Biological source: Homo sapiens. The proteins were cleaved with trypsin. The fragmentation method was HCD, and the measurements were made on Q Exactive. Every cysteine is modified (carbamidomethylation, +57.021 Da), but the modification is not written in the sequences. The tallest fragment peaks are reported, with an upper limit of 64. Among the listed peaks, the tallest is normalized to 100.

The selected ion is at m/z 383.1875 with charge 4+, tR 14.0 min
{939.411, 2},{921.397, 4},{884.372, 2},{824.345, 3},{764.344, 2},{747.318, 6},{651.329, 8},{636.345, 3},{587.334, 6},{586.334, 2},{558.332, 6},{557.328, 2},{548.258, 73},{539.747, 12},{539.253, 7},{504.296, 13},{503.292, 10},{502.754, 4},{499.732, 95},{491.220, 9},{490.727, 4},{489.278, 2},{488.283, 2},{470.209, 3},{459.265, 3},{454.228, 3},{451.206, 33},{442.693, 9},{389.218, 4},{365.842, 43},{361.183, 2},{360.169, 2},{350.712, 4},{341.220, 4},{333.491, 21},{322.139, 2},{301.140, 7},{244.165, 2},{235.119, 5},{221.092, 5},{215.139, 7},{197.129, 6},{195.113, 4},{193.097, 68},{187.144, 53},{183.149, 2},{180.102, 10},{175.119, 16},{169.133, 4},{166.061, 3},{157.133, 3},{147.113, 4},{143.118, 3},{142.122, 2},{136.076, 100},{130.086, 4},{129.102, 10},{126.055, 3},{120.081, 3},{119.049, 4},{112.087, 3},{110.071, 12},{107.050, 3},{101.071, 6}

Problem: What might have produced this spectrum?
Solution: GYTLPPHCSRGER
Confidence in the match: near certain, 99%

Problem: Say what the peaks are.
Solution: {"y1": 175.119, "y3": 361.183, "y6": 764.344, "y7++": 451.206, "y7+++": 301.140, "y8++": 499.732, "y8+++": 333.491, "y9++": 548.258, "y9+++": 365.842, "b2": 221.092, "b3": 322.139, "y6-NH3": 747.318, "y7-NH3": 884.372, "y7-NH3++": 442.693, "y8-H2O++": 490.727, "y8-NH3++": 491.220, "y9-H2O++": 539.253, "y9-NH3++": 539.747, "a2": 193.097, "int. TL-CO": 187.144, "int. PP": 195.113, "int. TL-H2O": 197.129, "int. TL": 215.139, "int. PH": 235.119, "Imm-H": 110.071, "Imm-R-NH3": 112.087, "Imm-Y": 136.076}

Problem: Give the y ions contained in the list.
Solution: y1, y3, y6, y7, y8 and y9.

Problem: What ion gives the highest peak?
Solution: The peak at m/z 136.076 is Imm-Y: the immonium ion of tyrosine.

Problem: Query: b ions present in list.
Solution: b2 and b3.